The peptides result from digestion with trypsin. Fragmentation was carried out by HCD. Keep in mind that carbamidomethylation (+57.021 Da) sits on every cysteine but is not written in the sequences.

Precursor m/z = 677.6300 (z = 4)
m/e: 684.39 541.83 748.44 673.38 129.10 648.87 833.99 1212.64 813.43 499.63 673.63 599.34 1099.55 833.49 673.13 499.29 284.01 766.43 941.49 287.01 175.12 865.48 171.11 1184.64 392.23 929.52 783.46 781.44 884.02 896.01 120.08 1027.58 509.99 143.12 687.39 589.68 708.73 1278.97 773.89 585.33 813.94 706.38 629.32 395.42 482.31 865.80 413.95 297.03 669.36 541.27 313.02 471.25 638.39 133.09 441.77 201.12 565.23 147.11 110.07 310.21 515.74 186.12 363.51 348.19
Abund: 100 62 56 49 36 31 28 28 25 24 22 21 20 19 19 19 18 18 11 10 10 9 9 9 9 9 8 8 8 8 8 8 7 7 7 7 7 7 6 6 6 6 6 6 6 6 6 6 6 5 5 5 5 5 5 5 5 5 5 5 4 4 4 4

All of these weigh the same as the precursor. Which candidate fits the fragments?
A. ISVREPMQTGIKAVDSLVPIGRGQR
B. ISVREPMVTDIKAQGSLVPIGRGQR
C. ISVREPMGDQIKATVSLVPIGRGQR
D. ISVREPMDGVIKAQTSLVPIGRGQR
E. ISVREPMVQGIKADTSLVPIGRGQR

Answer A: ISVREPMQTGIKAVDSLVPIGRGQR. Count the b and y ions that match: 21 for A, 10 for B, 9 for C, 9 for D and 10 for E.

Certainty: 99%
Peak assignments: internal-GI-CO 143.12; internal-GI 171.11; y(1) 175.12; b(2) 201.12; internal-LVP 310.21; y(7) 2+ 392.23; y(8) 2+ 441.77; b(8) 2+ 471.25; y(14) 3+ 499.29; y(14) 3+ isotope 499.63; y(10) 2+ 541.83; b(5) 585.33; y(17) 3+ 589.68; y(11) 2+ 599.34; y(12) 2+ 648.87; precursor-H2O 4+ 673.13; precursor-NH3 4+ 673.38; precursor-NH3 4+ isotope 673.63; y(13) 2+ 684.39; y(14) 2+ 748.44; y(7)-NH3 766.43; y(7) 783.46; b(7) 813.43; y(16) 2+ 833.49; y(16) 2+ isotope 833.99; y(24) 3+ 865.48; y(17) 2+ 884.02; b(8) 941.49; b(10) 1099.55; a(11) 1184.64; b(11) 1212.64